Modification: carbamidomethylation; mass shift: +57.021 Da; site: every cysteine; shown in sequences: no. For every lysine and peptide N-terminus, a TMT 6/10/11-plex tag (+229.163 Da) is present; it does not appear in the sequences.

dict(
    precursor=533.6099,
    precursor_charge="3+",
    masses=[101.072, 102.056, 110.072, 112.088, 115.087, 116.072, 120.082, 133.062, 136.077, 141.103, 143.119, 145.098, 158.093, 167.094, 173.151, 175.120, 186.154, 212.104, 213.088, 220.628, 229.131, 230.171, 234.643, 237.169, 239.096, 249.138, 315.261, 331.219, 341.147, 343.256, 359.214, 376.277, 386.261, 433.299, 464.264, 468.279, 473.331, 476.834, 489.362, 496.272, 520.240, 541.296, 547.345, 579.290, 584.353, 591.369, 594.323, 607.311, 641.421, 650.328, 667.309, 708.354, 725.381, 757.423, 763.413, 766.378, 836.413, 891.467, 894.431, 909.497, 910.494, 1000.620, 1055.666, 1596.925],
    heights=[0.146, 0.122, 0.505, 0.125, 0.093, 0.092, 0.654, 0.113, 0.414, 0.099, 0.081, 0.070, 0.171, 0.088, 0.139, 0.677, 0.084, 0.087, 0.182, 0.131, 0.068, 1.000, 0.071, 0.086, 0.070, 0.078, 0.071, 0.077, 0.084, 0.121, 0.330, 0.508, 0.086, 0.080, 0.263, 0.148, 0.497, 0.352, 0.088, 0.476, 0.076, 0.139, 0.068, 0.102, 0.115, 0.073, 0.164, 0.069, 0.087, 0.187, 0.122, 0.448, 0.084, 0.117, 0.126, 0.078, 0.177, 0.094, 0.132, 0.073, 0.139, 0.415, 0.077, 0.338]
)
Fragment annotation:
101.07	immonium Q
102.06	immonium E
110.07	immonium H
112.09	immonium R-17
120.08	immonium F
158.09	y1-17
175.12	y1
229.13	y2-17
230.17	whole tag
331.22	a1
341.15	internal PDQ
359.21	b1
464.26	y4
468.28	a2
496.27	b2
579.29	y5
650.33	y6
708.35	b4
763.41	y7
836.41	b5
891.47	y8
Ranking:
1. EHPDQLADAFAR (prob. 0.99)
Mods: only the fixed ones | Theoretical neutral mass: 1597.8052 Da | Precursor mass error: +1.7 ppm | Intensity explained: 49% | Backbone bonds with an ion: 8 of 11 | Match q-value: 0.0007 | Species: Cupriavidus necator | Observed mass: 1597.808 Da | Cleavage: one end was not made by the enzyme | Order taken from the database: P3-D4, A9-A11

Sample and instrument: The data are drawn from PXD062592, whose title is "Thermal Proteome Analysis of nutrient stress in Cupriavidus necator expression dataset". Organism of origin: Cupriavidus necator H16. Sample details: strain: H16; material: cells. The peptides result from digestion with trypsin. Measured on Q Exactive. Note that fragments of known charge are reported as if singly charged.